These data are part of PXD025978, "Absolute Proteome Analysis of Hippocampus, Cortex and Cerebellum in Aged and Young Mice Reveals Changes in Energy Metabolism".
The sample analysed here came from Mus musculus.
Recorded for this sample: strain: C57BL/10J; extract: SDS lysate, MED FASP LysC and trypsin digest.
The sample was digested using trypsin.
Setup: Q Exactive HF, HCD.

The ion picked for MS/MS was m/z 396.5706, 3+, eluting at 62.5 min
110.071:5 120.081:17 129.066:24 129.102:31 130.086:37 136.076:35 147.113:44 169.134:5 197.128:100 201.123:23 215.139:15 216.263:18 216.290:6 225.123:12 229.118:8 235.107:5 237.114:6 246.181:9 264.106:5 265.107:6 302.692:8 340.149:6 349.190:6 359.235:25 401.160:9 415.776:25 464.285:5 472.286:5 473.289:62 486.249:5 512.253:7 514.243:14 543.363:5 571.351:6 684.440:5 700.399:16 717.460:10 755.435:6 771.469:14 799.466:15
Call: EIDLLRTTVK, probability 99%
PTMs: none | Elemental formula: C52H94N14O17 | Calculated mass: 1186.6921 Da | Share of listed intensity explained: 44% | Precursor neutral mass: 1186.690 Da | Order not fixed by the main ion series: E1-I2, R6-T8
Marked peaks: 129.10 = y1-18, 130.09 = y1-17, 147.11 = y1, 215.14 = a2, 225.12 = b2-18, 246.18 = y2, 302.69 = y5^2+, 340.15 = b3-18, 359.24 = y6^2+, 415.78 = y7^2+, 464.29 = y8-18^2+, 472.29 = internal-LRTT, 473.29 = y8^2+, 717.46 = y6